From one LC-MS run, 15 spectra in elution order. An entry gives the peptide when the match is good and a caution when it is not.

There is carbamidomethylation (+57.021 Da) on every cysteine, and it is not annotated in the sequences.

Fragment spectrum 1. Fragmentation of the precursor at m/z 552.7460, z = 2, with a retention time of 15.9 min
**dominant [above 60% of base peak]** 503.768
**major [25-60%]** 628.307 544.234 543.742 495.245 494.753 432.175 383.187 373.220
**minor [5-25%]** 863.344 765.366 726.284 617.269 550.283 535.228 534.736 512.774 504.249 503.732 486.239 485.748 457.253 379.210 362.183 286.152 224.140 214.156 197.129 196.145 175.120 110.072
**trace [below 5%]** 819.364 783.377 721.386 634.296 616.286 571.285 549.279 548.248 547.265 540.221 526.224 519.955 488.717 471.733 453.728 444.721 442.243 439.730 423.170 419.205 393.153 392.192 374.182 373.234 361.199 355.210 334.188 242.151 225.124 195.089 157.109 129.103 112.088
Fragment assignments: 175.120 is y1, 373.220 is y3, 540.221 is y4, 726.284 is y6, 863.344 is y7, 432.175 is y7^2, 488.717 is y8^2, 242.151 is b2, 379.210 is b3, 157.109 is y1-18, 355.210 is y3-18, 442.243 is y4-98, 571.285 is y5-98, 628.307 is y6-98, 765.366 is y7-98, 383.187 is y7-98^2, 423.170 is y7-18^2, 439.730 is y8-98^2, 224.140 is b2-18, 225.124 is b2-17, 361.199 is b3-18, 362.183 is b3-17, 419.205 is b4-17, 547.265 is b5-18, 548.248 is b5-17, 634.296 is b6-98, 214.156 is a2, 543.742 is precursor-18^2, 544.234 is precursor-17^2, 195.089 is int. HG, 110.072 is Imm-H, 112.088 is Imm-R-17
Putative IDs: {"QLHGES[+79.9663]PTR": "high, 99%"}
Formula: C42H70N15O18P | Protein match: Regulating synaptic membrane exocytosis protein 2 (RIMS2, Q9UQ26) | Organism: Homo sapiens

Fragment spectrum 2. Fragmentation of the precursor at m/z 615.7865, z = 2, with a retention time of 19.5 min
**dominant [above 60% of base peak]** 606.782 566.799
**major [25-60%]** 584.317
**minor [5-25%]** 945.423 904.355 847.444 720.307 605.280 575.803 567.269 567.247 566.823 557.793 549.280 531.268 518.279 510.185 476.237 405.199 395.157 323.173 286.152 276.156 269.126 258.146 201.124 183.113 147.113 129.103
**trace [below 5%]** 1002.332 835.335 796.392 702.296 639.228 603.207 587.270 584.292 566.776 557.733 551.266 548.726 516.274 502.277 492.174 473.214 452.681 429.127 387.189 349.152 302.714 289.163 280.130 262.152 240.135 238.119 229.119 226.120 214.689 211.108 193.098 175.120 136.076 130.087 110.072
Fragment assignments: 175.120 is y1, 262.152 is y2, 584.317 is y6, 945.423 is y9, 473.214 is y9^2, 551.266 is y10^2, 286.152 is b2, 847.444 is y9-98, 502.277 is y10-98^2, 269.126 is b2-17, 549.280 is b5-98, 566.799 is precursor-98^2, 606.782 is precursor-18^2, 226.120 is int. GPA, 323.173 is int. PGPA
Putative IDs: {"ERPPS[+79.9663]PGPASR": "high, 98%"}
Formula: C48H80N17O19P

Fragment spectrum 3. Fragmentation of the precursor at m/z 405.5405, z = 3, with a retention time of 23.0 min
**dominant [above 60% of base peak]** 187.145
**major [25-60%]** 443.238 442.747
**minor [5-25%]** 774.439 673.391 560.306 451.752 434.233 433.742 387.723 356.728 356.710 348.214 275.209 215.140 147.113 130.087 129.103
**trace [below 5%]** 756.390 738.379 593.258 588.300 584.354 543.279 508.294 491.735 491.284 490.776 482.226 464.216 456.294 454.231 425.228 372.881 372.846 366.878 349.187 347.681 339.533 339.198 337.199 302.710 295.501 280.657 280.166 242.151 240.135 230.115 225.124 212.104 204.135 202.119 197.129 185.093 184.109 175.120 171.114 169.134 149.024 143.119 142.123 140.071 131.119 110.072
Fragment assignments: 147.113 is y1, 275.209 is y2, 491.284 is y4, 215.140 is b2, 129.103 is y1-18, 130.087 is y1-17, 560.306 is y5-98, 280.657 is y5-98^2, 673.391 is y6-98, 337.199 is y6-98^2, 774.439 is y7-98, 387.723 is y7-98^2, 451.752 is y8-98^2, 491.735 is y8-18^2, 508.294 is y9-98^2, 197.129 is b2-18, 187.145 is a2, 372.881 is precursor-98^3, 202.119 is int. QT-28, 212.104 is int. QT-18, 230.115 is int. QT, 242.151 is int. LQ
Putative IDs: {"TLQTLS[+79.9663]SEKK": "fairly high, 95%"}
Formula: C48H88N13O21P | Protein match: Serine/threonine-protein kinase DCLK1 (DCLK1, O15075) | Organism: Homo sapiens

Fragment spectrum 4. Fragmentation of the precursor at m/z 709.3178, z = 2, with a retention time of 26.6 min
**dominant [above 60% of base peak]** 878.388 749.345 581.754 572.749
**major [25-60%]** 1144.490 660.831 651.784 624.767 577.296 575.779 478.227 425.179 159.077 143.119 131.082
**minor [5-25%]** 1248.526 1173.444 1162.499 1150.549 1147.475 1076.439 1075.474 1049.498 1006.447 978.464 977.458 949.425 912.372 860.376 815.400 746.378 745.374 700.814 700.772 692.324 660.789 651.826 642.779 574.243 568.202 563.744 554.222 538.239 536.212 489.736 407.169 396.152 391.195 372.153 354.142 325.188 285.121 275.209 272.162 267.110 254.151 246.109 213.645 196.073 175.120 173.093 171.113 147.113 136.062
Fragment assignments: 147.113 is y1, 275.209 is y2, 745.374 is y6, 912.372 is y7, 171.113 is b2, 272.162 is b3, 977.458 is y8-98, 254.151 is b3-18, 325.188 is b4-18, 143.119 is a2
Putative IDs: {"AVTAYS[+79.9663]PEDEKK": "fairly high, 90%"}
Formula: C58H93N14O25P | Protein match: Uncharacterized protein KIAA0513 (KIAA0513, O60268) | Organism: Homo sapiens

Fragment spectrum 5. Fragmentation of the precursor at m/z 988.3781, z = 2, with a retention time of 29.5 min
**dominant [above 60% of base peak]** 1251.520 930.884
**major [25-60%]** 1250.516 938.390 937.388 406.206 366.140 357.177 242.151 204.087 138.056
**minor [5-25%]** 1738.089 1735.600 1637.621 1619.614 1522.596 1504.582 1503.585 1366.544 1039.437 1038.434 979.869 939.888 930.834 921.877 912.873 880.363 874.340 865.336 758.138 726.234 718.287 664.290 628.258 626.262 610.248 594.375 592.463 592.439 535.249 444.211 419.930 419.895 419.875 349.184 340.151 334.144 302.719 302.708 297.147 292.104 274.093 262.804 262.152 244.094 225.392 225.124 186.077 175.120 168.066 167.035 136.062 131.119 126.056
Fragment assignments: 175.120 is y1, 262.152 is y2, 349.184 is y3, 406.206 is y4, 535.249 is y5, 664.290 is y6, 880.363 is y8, 937.388 is y9, 1038.434 is y10, 1250.516 is y12, 242.151 is b2, 357.177 is b3, 444.211 is b4, 726.234 is b6, 225.124 is b2-17, 340.151 is b3-17, 628.258 is b6-98, 979.869 is precursor-17^2, 938.390 is y9 M+1, 1039.437 is y10 M+1
Putative IDs: {"LQDSS[+79.9663]DPDTGSEEEGSSR": "fairly high, 95%"}
Formula: C72H115N22O41P | Protein match: Rho guanine nucleotide exchange factor 2 (ARHGEF2, Q92974) | Organism: Homo sapiens

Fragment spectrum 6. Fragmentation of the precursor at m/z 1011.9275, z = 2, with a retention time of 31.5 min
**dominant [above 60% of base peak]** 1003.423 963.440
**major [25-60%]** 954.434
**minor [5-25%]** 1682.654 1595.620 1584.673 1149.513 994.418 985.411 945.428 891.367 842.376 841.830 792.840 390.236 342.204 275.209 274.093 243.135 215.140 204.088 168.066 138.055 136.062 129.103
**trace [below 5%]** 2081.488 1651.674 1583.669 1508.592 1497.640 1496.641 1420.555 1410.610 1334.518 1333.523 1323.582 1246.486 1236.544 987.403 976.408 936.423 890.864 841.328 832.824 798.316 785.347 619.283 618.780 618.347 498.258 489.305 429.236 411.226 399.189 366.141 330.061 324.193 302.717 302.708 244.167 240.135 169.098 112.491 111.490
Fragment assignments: 275.209 is y2, 390.236 is y3, 489.305 is y4, 618.347 is y5, 785.347 is y6, 987.403 is y8, 1246.486 is y11, 1333.523 is y12, 1420.555 is y13, 841.328 is y16^2, 890.864 is y17^2, 243.135 is b2, 342.204 is b3, 429.236 is b4, 129.103 is y1-18, 1496.641 is y15-98, 1583.669 is y16-98, 324.193 is b3-18, 411.226 is b4-18, 498.258 is b5-18, 215.140 is a2, 1003.423 is precursor-17^2, 1334.518 is y12 M+1
Putative IDs: {"ELVSSSSSGSDSDS[+79.9663]EVDKK": "fairly high, 95%"}
Formula: C76H128N21O41P | Protein match: Activated RNA polymerase II transcriptional coactivator p15 (SUB1, P53999) | Organism: Homo sapiens

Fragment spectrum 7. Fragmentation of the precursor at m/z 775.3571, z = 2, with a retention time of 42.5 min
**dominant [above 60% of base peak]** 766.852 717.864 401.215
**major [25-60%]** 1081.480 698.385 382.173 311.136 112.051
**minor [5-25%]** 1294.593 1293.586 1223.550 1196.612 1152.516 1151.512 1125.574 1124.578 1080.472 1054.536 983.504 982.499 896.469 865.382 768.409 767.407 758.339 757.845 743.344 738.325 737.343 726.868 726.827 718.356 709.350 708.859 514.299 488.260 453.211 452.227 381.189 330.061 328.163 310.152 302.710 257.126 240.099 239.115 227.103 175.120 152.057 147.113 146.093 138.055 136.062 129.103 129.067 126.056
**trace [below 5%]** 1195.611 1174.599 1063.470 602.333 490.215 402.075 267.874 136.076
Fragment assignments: 175.120 is y1, 401.215 is y3, 514.299 is y4, 698.385 is y6, 865.382 is y7, 1080.472 is y9, 1151.512 is y10, 1293.586 is y12, 257.126 is b2, 328.163 is b3, 767.407 is y7-98, 982.499 is y9-98, 1124.578 is y11-98, 1195.611 is y12-98, 239.115 is b2-18, 240.099 is b2-17, 310.152 is b3-18, 311.136 is b3-17, 381.189 is b4-18, 382.173 is b4-17, 452.227 is b5-18, 453.211 is b5-17, 227.103 is int. PE
Putative IDs: {"QQAAASQS[+79.9663]PSLPER": "high, 98%"}
Formula: C60H101N20O26P | Protein match: Ankyrin-3 (ANK3, Q12955) | Organism: Homo sapiens

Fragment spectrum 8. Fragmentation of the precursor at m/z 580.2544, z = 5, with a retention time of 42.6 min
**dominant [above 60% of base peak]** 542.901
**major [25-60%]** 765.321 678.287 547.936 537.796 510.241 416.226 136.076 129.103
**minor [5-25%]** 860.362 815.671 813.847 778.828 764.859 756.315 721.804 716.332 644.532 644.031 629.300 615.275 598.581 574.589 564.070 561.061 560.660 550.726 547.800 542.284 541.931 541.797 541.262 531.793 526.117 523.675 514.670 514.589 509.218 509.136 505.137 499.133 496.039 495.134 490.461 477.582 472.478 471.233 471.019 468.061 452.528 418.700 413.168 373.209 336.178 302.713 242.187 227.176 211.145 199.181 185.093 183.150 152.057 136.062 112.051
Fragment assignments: 756.315 is y6, 615.275 is y10^2, 227.176 is b2, 778.828 is y13-98^2, 860.362 is y14-98^2, 199.181 is a2, 560.660 is precursor-98^5, 136.076 is Imm-Y
Putative IDs: {"LLKPGEEPSEYT[+79.9663]DEEDTKDHNKQD": "low, 45%", "LLKPGEEPSEY[+79.9663]TDEEDTKDHNKQD": "very low, 5%"}

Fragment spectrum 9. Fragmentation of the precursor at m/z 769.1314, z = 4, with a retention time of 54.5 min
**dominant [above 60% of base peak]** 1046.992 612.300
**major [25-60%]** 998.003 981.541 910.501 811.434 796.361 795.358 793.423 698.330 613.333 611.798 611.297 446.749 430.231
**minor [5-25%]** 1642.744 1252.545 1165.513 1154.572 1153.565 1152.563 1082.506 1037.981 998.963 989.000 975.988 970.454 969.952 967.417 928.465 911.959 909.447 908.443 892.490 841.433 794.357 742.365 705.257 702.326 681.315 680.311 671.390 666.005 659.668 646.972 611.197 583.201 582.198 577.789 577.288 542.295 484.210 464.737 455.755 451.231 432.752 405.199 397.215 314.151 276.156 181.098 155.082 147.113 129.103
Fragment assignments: 147.113 is y1, 276.156 is y2, 430.231 is y4, 967.417 is y9, 484.210 is y9^2, 1165.513 is y11, 1252.545 is y12, 1642.744 is y16, 969.952 is y19^2, 646.972 is y19^3, 1046.992 is y21^2, 698.330 is y21^3, 1082.506 is y22^2, 542.295 is b6, 613.333 is b7, 811.434 is b9, 910.501 is b10, 455.755 is b10^2, 981.541 is b11, 793.423 is b18^2, 129.103 is y1-18, 1154.572 is y12-98, 577.789 is y12-98^2, 998.003 is y21-98^2, 1037.981 is y21-18^2, 397.215 is b9-18^2, 892.490 is b10-18, 446.749 is b10-18^2, 155.082 is int. PG, 451.231 is int. PGPAQ, 970.454 is y19^2 M+1
Putative IDs: {"KAEAAAAPTVAPGPAQPGHVSPTPATTS[+79.9663]PGEK": "low, 60%", "KAEAAAAPTVAPGPAQPGHVSPTPAT[+79.9663]TSPGEK": "very low, 15%", "KAEAAAAPTVAPGPAQPGHVSPTPATT[+79.9663]SPGEK": "very low, 10%"}
Protein match: Numb-like protein (NUMBL, Q9Y6R0) | Organism: Homo sapiens

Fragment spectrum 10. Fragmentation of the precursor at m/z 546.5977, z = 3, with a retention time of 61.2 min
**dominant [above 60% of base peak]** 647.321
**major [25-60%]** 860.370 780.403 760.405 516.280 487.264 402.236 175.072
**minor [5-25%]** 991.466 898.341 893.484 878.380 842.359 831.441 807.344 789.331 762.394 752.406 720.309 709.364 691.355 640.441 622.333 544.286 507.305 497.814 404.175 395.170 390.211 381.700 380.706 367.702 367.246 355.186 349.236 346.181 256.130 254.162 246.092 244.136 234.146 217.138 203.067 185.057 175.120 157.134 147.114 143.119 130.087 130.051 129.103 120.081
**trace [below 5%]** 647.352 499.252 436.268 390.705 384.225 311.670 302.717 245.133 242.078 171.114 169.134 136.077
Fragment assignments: 147.114 is y1, 234.146 is y2, 402.236 is y4, 516.280 is y5, 647.321 is y6, 760.405 is y7, 380.706 is y7^2, 831.441 is y8, 254.162 is b2, 367.246 is b3, 720.309 is b6, 807.344 is b7, 404.175 is b7^2, 878.380 is b8, 991.466 is b9, 129.103 is y1-18, 130.087 is y1-17, 384.225 is y4-18, 499.252 is y5-17, 349.236 is b3-18, 175.120 is b3-18^2, 436.268 is b4-98, 507.305 is b5-98, 622.333 is b6-98, 311.670 is b6-98^2, 709.364 is b7-98, 789.331 is b7-18, 355.186 is b7-98^2, 395.170 is b7-18^2, 780.403 is b8-98, 860.370 is b8-18, 390.705 is b8-98^2, 893.484 is b9-98, 175.072 is int. DS-28, 185.057 is int. DS-18, 203.067 is int. DS, 217.138 is int. IM-28, 245.133 is int. IM, 246.092 is int. MN, 256.130 is int. PAS
Putative IDs: {"RPIS[+79.9663]ADSAIMNPASK": "high, 99%"}
Formula: C65H113N20O25PS | Protein match: Clathrin heavy chain 1 (CLTC, Q00610) | Organism: Homo sapiens

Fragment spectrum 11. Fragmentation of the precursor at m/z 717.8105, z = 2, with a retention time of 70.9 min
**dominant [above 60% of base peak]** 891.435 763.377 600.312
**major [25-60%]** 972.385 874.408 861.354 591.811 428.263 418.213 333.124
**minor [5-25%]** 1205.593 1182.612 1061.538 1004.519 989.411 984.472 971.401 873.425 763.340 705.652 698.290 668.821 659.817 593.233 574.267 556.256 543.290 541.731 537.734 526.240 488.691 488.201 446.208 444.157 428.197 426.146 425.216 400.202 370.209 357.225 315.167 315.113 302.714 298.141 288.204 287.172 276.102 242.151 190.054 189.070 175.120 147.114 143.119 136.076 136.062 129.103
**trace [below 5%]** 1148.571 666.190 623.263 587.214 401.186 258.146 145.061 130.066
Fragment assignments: 175.120 is y1, 288.204 is y2, 526.240 is y4, 698.290 is y6, 861.354 is y7, 989.411 is y8, 189.070 is b2, 276.102 is b3, 333.124 is b4, 446.208 is b5, 574.267 is b6, 357.225 is y3-98, 428.263 is y4-98, 543.290 is y5-98, 623.263 is y5-18, 600.312 is y6-98, 763.377 is y7-98, 891.435 is y8-98, 971.401 is y8-18, 972.385 is y8-17, 1004.519 is y9-98, 1061.538 is y10-98, 1148.571 is y11-98, 1205.593 is y12-98, 315.113 is b4-18, 428.197 is b5-18, 556.256 is b6-18, 418.213 is a5, 668.821 is precursor-98^2, 145.061 is int. GS, 242.151 is int. IQ, 258.146 is int. SGI, 315.167 is int. GSGI, 136.076 is Imm-Y
Putative IDs: {"MGSGIQYGDAS[+79.9663]LR": "high, 99%"}
Formula: C56H92N17O23PS | Protein match: Ras-related protein Rab-4B (RAB4B, P61018) | Organism: Homo sapiens

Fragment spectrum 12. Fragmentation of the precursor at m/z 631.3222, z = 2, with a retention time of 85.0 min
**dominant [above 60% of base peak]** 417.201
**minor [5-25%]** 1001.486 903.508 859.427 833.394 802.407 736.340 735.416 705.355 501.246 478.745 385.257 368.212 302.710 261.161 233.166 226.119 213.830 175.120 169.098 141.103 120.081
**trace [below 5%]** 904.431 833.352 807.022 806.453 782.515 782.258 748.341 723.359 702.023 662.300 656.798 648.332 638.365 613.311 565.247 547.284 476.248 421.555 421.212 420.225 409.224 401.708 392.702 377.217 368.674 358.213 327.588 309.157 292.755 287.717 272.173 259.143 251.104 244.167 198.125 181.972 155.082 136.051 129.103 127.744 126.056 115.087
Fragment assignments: 175.120 is y1, 385.257 is y3, 736.340 is y6, 368.674 is y6^2, 833.394 is y7, 417.201 is y7^2, 904.431 is y8, 1001.486 is y9, 501.246 is y9^2, 261.161 is b2, 358.213 is b3, 638.365 is y6-98, 735.416 is y7-98, 368.212 is y7-98^2, 806.453 is y8-98, 903.508 is y9-98, 233.166 is a2, 141.103 is int. PA-28, 169.098 is int. PA, 120.081 is Imm-F
Putative IDs: {"FIPAPPSS[+79.9663]PLR": "medium, 80%", "FIPAPPS[+79.9663]SPLR": "very low, 15%"}
Protein match: CCR4-NOT transcription complex subunit 10 (CNOT10, Q9H9A5) | Organism: Homo sapiens

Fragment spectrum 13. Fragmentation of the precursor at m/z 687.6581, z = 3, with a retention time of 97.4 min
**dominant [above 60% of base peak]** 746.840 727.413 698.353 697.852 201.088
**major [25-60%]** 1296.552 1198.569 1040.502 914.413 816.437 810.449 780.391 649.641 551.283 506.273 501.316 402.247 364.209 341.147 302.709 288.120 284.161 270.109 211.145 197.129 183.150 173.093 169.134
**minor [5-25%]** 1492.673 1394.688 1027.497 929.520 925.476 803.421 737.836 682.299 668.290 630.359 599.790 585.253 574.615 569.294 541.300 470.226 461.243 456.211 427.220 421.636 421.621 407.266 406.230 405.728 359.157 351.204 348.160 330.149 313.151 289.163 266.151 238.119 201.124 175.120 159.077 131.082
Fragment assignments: 175.120 is y1, 289.163 is y2, 402.247 is y3, 501.316 is y4, 630.359 is y5, 727.413 is y6, 364.209 is y6^2, 1296.552 is y11, 1492.673 is y13, 746.840 is y13^2, 201.088 is b2, 288.120 is b3, 359.157 is b4, 456.211 is b5, 569.294 is b6, 810.449 is y7-98, 405.728 is y7-98^2, 925.476 is y8-98, 1040.502 is y9-98, 1198.569 is y11-98, 599.790 is y11-98^2, 1394.688 is y13-98, 697.852 is y13-98^2, 737.836 is y13-18^2, 270.109 is b3-18, 341.147 is b4-18, 551.283 is b6-18, 173.093 is a2, 541.300 is a6, 131.082 is int. SA-28, 159.077 is int. SA, 169.134 is int. PV-28, 183.150 is int. PL-28, 197.129 is int. PV, 211.145 is int. PL, 266.151 is int. PVS-18, 284.161 is int. PVS, 407.266 is int. PLPV, 470.226 is int. PVSAD, 585.253 is int. PVSADD, 698.353 is y13-98^2 M+1
Putative IDs: {"AESAPLPVSADDT[+79.9663]PEVLNR": "high, 99%"}
Formula: C84H138N23O35P | Protein match: Phosphatidate cytidylyltransferase 2 (CDS2, O95674) | Organism: Homo sapiens

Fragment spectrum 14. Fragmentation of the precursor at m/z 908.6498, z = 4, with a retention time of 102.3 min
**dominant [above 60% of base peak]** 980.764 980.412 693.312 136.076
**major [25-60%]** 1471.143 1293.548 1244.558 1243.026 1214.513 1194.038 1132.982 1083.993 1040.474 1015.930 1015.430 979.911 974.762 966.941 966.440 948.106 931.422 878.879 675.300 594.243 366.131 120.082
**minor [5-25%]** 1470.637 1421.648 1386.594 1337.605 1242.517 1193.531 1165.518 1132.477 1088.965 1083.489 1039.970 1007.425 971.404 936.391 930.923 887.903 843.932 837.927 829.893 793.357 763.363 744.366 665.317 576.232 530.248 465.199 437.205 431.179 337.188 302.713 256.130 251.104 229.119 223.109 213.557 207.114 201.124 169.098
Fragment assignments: 878.879 is y15^2, 936.391 is y16^2, 979.911 is y17^2, 1015.430 is y18^2, 1088.965 is y19^2, 1132.477 is y20^2, 1242.517 is y22^2, 251.104 is b2, 366.131 is b3, 465.199 is b4, 594.243 is b5, 693.312 is b6, 829.893 is y15-98^2, 930.923 is y17-98^2, 971.404 is y17-17^2, 966.440 is y18-98^2, 1039.970 is y19-98^2, 1083.489 is y20-98^2, 1193.531 is y22-98^2, 576.232 is b5-18, 675.300 is b6-18, 223.109 is a2, 437.205 is a4, 665.317 is a6, 169.098 is int. PA, 201.124 is int. VT, 229.119 is int. VE, 256.130 is int. PAS, 431.179 is int. SDVE, 120.082 is Imm-F, 136.076 is Imm-Y, 966.941 is y18-98^2 M+1, 980.412 is y17^2 M+1, 1015.930 is y18^2 M+1, 1040.474 is y19-98^2 M+1, 1083.993 is y20-98^2 M+1, 1132.982 is y20^2 M+1, 1194.038 is y22-98^2 M+1, 1243.026 is y22^2 M+1
Putative IDs: {"YSDVEVPASVTGYSFASDGDSGTCS[+79.9663]PLRHSFQK": "low, 40%", "YSDVEVPASVTGYSFASDGDS[+79.9663]GTCSPLRHSFQK": "very low, 25%", "YSDVEVPASVTGYSFASDGDSGTCSPLRHS[+79.9663]FQK": "very low, 20%", "YSDVEVPASVTGYSFASDGDSGT[+79.9663]CSPLRHSFQK": "very low, 5%"}
Protein match: Alpha-adducin (ADD1, P35611) | Organism: Homo sapiens

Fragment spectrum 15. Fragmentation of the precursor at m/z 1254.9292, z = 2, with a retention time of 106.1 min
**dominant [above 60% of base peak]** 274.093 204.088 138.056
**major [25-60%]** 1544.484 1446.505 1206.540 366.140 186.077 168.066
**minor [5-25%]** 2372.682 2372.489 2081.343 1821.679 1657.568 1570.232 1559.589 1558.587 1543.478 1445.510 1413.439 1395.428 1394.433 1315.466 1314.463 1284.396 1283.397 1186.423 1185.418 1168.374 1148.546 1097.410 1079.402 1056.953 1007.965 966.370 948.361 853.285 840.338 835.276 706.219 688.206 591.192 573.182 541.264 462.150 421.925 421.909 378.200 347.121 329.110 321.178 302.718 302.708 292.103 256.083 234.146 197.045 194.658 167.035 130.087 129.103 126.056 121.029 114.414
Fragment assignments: 234.146 is y2, 321.178 is y3, 378.200 is y4, 541.264 is y5, 1168.374 is y10, 1283.397 is y11, 1543.478 is y13, 347.121 is b4, 462.150 is b5, 591.192 is b6, 706.219 is b7, 853.285 is b8, 966.370 is b9, 1097.410 is b10, 129.103 is y1-18, 130.087 is y1-17, 840.338 is y8-98, 1185.418 is y11-98, 1314.463 is y12-98, 1394.433 is y12-18, 1445.510 is y13-98, 1558.587 is y14-98, 329.110 is b4-18, 573.182 is b6-18, 688.206 is b7-18, 835.276 is b8-18, 948.361 is b9-18, 1079.402 is b10-18, 1186.423 is y11-98 M+1, 1284.396 is y11 M+1, 1395.428 is y12-18 M+1, 1544.484 is y13 M+1, 1559.589 is y14-98 M+1
Putative IDs: {"DSGSDEDFLMEDDDDS[+79.9663]DYGSSK": "high, 99%"}
Formula: C96H138N23O52PS | Protein match: Nuclear ubiquitous casein and cyclin-dependent kinase substrate 1 (NUCKS1, Q9H1E3) | Organism: Homo sapiens

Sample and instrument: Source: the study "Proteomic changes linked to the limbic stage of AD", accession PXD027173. Biological source: Homo sapiens. Recorded for this sample: material: brain tissue, perirhinal cortex; clinical group: Alzheimer's disease (Braak stage III-IV); extract: Fe(III)-IMAC phosphopeptide enrichment. The digesting enzyme was trypsin. Instrument: Q Exactive HF; fragmentation: HCD.